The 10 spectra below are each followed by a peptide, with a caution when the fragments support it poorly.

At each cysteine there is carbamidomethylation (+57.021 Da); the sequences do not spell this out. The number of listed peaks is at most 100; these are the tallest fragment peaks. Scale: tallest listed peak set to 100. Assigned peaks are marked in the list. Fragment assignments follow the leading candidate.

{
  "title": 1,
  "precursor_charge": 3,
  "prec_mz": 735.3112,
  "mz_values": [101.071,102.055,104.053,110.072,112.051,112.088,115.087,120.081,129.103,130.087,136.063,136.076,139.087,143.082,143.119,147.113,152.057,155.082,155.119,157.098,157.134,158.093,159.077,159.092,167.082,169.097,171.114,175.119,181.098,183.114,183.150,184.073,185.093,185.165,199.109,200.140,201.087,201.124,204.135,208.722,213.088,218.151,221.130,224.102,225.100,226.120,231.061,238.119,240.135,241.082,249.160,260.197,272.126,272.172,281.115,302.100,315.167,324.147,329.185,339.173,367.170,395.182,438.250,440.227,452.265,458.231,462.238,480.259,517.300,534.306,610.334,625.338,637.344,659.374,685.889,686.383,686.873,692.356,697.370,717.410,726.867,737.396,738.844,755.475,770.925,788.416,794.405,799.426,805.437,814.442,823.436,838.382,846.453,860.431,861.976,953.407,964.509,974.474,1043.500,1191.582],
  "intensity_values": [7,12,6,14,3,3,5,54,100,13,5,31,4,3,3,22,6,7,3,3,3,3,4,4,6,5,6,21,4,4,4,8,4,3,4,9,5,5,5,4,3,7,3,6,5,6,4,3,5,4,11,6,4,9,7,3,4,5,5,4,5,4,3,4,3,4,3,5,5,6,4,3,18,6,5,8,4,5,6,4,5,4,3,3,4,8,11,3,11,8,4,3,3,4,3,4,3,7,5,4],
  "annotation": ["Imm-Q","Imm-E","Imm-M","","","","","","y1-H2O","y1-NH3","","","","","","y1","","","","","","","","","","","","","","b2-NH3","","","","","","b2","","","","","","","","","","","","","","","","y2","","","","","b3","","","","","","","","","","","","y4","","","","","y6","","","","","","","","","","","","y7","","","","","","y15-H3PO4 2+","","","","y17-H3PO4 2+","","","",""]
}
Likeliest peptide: AKDDAEDS(+79.97)DEMKEAAEQLK isolated at M+1
Match probability: 0.90
Not ruled out: none found
Matched intensity: 29%

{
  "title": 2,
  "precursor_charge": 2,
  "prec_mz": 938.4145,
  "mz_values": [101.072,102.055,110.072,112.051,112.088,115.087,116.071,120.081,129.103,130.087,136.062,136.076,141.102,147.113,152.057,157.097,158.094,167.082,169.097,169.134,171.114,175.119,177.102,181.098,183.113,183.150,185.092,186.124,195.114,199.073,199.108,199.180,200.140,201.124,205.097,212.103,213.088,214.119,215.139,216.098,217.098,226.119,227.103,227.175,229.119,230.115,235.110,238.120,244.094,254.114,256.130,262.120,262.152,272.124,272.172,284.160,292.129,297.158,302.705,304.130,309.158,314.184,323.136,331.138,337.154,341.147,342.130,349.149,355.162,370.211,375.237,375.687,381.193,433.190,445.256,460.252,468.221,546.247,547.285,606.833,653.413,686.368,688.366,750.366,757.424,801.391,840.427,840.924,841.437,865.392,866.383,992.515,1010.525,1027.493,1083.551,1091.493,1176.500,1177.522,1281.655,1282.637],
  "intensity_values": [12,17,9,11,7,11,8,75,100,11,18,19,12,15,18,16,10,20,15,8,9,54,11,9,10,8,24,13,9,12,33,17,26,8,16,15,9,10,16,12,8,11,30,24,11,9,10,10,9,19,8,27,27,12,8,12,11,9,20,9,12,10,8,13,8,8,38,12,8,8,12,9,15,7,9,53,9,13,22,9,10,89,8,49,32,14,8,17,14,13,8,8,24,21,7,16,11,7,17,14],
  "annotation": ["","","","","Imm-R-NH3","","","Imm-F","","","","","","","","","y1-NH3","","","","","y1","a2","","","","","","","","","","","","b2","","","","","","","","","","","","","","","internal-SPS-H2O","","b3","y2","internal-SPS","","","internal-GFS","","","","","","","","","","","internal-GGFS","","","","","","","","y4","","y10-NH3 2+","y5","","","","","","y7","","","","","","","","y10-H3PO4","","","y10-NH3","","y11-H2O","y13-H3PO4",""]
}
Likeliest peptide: FGGFSPSSPSS(+79.97)PLSPTSR isolated at M+1
Match probability: 0.60
Not ruled out: FGGFSPSSPS(+79.97)SPLSPTSR isolated at M+1 (0.15); FGGFSPSS(+79.97)PSSPLSPTSR isolated at M+1 (0.10)
Too few site-determining ions to place the modification firmly.

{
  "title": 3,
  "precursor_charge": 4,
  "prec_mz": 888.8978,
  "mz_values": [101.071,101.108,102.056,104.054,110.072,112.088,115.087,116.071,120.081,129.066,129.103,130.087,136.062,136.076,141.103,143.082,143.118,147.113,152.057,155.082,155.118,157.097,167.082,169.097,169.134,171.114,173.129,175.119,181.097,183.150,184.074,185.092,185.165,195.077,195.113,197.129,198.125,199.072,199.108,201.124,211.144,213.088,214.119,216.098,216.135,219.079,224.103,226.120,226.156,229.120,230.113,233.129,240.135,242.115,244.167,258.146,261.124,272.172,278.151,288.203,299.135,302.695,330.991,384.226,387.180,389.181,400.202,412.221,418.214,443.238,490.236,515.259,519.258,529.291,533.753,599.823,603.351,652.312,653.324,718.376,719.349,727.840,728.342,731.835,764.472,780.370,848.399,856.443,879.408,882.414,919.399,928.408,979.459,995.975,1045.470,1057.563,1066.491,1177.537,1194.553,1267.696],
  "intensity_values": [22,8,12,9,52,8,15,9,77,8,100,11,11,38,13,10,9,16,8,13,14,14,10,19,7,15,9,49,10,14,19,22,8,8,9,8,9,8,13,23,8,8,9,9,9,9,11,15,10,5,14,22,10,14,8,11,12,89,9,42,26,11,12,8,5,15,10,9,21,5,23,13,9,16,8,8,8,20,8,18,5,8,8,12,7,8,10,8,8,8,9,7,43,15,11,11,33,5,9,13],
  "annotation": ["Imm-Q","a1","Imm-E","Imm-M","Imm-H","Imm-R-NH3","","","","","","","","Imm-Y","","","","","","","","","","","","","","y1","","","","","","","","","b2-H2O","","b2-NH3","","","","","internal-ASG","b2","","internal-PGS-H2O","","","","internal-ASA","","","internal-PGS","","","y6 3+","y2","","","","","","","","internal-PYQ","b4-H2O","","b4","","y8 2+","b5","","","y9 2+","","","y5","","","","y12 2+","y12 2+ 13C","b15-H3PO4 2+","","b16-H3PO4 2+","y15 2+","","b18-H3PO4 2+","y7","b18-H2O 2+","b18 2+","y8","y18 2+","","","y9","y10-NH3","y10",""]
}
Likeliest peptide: KSMAPSMASASGMRS(+79.97)PPTPGSPYQSPTEHNEPR isolated at M+2
Match probability: 0.30
Not ruled out: KSMAPS(+79.97)MASASGMRSPPTPGSPYQSPTEHNEPR isolated at M+2 (0.30); KSMAPSMAS(+79.97)ASGMRSPPTPGSPYQSPTEHNEPR isolated at M+2 (0.20); KSMAPSMASAS(+79.97)GMRSPPTPGSPYQSPTEHNEPR isolated at M+2 (0.10)
Too few site-determining ions to place the modification firmly.

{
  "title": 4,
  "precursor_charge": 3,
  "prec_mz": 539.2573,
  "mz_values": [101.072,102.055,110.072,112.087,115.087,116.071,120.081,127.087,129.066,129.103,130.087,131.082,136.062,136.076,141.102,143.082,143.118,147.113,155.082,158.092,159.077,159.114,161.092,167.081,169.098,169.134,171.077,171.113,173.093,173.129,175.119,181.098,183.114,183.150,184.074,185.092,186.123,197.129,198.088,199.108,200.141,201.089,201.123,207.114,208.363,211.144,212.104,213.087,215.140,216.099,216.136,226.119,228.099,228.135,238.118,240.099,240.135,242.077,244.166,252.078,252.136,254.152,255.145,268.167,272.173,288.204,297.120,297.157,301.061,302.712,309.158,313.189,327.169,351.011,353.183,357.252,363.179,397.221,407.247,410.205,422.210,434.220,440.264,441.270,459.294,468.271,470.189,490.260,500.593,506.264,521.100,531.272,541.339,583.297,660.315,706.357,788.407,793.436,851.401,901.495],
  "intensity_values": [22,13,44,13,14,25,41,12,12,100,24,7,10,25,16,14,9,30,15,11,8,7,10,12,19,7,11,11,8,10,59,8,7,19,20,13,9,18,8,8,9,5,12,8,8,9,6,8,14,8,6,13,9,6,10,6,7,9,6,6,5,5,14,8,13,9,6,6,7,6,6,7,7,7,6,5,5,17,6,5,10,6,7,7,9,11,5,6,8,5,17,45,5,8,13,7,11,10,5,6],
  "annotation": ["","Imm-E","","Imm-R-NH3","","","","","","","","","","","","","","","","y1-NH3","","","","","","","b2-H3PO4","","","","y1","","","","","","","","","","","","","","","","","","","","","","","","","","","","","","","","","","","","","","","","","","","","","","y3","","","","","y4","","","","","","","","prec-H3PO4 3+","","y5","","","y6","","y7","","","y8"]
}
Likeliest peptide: ST(+79.97)SSASLLKEPAGMR isolated at M+1
Match probability: 0.25
Not ruled out: S(+79.97)TSSASLLKEPAGMR isolated at M+1 (0.20); STSS(+79.97)ASLLKEPAGMR isolated at M+1 (0.20); STS(+79.97)SASLLKEPAGMR isolated at M+1 (0.15)
Too few site-determining ions to place the modification firmly.

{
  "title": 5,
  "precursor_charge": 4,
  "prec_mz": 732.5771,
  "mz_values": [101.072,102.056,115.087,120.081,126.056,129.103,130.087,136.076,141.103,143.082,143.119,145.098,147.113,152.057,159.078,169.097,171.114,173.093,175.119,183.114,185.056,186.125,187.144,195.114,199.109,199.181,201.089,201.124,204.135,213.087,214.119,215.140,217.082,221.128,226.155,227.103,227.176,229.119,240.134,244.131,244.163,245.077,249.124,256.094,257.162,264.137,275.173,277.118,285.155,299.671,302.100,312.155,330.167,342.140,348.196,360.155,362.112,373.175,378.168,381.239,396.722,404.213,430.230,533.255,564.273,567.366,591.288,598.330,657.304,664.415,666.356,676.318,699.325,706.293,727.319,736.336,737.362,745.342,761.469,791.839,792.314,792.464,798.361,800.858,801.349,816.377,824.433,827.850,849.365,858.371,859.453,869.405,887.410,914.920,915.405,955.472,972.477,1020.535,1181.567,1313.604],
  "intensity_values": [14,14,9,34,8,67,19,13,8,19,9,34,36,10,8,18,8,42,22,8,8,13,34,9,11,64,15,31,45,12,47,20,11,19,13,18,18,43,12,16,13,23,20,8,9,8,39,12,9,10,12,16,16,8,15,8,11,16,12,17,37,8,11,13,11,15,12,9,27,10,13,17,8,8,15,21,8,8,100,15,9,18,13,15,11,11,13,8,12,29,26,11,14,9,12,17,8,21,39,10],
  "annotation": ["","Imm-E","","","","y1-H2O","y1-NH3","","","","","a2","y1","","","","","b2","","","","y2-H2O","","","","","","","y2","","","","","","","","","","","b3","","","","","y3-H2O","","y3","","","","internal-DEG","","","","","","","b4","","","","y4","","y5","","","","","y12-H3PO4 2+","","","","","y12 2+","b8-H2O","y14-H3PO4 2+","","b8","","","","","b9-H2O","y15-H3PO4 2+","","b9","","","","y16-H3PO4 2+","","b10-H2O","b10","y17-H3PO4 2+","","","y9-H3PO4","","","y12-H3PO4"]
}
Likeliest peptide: TAAEVADSAALLDEGTPEDRVS(+79.97)DEEAGK isolated at M+1
Match probability: 0.99
Not ruled out: none found
Matched intensity: 32%

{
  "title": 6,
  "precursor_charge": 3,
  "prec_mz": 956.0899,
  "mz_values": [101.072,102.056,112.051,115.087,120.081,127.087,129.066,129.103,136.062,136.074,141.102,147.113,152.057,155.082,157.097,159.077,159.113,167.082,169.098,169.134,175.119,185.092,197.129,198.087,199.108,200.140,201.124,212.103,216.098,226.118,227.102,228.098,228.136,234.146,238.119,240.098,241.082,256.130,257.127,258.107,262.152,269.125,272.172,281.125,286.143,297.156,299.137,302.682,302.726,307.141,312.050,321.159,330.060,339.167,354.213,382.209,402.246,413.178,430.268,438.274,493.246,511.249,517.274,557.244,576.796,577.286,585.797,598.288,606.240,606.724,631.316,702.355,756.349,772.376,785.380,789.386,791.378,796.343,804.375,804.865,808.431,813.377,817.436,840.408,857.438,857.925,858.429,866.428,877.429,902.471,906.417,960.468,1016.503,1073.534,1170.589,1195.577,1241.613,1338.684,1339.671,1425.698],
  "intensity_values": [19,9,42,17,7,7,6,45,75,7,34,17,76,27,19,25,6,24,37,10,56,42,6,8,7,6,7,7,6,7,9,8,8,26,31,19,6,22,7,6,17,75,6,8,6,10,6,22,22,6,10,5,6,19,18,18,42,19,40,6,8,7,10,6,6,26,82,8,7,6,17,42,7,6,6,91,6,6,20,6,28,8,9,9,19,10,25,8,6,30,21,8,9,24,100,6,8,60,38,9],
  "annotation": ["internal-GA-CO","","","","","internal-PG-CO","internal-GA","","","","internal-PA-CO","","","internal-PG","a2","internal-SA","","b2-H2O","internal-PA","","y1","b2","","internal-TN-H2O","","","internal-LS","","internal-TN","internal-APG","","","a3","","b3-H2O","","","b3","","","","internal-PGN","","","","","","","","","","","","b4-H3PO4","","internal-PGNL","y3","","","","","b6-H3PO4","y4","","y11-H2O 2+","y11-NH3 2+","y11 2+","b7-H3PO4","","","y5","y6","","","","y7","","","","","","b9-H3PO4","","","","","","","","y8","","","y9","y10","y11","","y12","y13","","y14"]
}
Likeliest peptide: PSAT(+79.97)TASTNGAN(+0.98)GASASPAPGNLSANDNIR isolated at M+1
Match probability: 0.70
Not ruled out: PSAT(+79.97)TASTN(+0.98)GANGASASPAPGNLSANDNIR isolated at M+1 (0.15)

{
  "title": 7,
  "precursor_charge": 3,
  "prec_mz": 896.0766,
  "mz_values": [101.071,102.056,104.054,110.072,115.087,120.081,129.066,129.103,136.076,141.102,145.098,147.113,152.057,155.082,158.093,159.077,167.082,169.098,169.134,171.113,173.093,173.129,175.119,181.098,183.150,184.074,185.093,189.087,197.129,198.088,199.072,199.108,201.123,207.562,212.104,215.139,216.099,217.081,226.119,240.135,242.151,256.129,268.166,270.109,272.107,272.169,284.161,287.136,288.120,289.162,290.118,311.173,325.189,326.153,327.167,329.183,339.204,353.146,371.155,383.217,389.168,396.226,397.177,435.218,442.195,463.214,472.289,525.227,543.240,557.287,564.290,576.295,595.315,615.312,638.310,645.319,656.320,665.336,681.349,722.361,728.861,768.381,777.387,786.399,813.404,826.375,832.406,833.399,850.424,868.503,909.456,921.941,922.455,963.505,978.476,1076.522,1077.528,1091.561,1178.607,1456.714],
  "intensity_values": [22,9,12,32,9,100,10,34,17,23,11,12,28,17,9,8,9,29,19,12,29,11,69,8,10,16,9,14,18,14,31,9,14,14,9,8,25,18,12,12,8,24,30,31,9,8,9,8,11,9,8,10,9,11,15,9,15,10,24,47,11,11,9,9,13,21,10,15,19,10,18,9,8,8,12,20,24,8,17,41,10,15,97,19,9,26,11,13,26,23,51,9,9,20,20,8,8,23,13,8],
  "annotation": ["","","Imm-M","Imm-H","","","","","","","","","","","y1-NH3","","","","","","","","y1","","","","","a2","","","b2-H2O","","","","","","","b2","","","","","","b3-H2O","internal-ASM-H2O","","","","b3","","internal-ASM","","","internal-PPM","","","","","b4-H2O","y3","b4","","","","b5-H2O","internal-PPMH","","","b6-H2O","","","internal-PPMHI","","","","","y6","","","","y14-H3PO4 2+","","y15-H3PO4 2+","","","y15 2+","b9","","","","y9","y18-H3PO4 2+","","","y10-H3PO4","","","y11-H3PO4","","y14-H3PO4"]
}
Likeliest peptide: DTATATLASMAPPMHIS(+79.97)PGVSADAHR isolated at M+1
Match probability: 0.99
Not ruled out: none found
Matched intensity: 38%

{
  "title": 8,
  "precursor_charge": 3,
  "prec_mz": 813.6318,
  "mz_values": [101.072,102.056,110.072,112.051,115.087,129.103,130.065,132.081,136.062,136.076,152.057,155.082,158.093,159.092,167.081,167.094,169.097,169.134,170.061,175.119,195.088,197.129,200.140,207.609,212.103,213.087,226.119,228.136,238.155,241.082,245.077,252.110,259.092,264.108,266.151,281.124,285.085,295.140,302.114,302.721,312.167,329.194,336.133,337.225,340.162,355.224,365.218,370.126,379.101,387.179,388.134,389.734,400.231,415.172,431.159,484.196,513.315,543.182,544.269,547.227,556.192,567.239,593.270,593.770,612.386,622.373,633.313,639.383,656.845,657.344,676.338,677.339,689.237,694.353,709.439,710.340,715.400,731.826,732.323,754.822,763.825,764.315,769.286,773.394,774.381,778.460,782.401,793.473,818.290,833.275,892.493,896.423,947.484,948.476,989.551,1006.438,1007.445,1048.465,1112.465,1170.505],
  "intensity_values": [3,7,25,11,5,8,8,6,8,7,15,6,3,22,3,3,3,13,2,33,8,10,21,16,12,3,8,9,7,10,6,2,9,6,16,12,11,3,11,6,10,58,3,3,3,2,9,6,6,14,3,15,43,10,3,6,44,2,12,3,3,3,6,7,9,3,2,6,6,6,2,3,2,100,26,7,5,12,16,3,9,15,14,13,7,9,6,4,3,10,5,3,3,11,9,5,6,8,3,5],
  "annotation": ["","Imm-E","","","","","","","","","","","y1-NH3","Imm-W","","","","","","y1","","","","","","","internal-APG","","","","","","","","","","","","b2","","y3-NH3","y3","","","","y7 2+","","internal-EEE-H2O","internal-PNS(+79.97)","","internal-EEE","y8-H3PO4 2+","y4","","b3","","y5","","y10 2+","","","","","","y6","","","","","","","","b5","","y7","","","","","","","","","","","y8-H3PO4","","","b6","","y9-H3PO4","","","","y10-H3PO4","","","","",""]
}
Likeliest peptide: WDEEEEES(+79.97)S(+79.97)APNS(+79.97)PVLAPGR
Match probability: 0.95
Not ruled out: none found
Matched intensity: 35%

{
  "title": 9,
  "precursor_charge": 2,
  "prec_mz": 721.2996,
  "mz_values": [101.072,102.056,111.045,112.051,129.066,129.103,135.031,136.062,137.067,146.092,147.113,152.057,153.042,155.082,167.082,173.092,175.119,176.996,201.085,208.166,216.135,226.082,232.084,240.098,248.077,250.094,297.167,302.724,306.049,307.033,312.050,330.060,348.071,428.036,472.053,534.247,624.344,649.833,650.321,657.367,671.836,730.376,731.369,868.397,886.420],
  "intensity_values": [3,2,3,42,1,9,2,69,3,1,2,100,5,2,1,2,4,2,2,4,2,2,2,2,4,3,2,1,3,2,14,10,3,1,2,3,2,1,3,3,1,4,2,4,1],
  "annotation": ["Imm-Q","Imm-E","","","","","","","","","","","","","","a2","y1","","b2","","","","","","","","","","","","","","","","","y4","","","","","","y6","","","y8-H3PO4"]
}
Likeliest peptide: AEQQSS(+79.97)PVCQAR isolated at M+1
Match probability: 0.30
Not ruled out: AEQQS(+79.97)SPVCQAR isolated at M+1 (0.30)
Too few site-determining ions to place the modification firmly.

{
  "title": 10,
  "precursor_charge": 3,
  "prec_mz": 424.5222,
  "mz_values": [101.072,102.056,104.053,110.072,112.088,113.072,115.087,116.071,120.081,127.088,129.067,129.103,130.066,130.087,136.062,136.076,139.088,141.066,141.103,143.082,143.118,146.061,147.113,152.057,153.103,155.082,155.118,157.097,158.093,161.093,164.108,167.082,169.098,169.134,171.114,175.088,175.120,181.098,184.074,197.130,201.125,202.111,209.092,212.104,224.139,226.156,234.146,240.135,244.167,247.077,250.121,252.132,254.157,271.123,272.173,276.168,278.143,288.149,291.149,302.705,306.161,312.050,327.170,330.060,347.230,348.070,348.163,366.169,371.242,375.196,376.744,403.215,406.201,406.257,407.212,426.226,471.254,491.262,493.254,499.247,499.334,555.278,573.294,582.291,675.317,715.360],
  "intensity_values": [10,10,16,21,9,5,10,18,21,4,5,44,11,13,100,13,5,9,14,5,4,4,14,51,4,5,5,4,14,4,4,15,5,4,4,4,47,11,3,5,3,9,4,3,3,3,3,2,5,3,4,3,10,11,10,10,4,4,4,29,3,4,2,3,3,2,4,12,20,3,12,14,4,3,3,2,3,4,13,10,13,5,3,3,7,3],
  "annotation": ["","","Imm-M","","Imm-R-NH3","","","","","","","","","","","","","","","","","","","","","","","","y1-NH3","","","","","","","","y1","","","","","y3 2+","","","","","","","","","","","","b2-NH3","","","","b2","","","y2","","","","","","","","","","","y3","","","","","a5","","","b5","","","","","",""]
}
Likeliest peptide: MRPGGTS(+79.97)TPMR isolated at M+1
Match probability: 0.25
Not ruled out: MRPGGTST(+79.97)PMR isolated at M+1 (0.25); MRPGGT(+79.97)STPMR isolated at M+1 (0.15)
Too few site-determining ions to place the modification firmly.

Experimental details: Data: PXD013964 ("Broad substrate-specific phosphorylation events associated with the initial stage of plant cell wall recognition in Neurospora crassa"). Organism(s): Neurospora crassa. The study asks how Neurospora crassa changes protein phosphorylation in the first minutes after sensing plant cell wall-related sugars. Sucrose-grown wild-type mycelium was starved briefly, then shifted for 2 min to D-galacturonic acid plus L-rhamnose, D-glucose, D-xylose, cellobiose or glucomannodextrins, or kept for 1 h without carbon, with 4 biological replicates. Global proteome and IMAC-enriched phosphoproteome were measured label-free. Protease used: trypsin. MS/MS acquired on Q Exactive.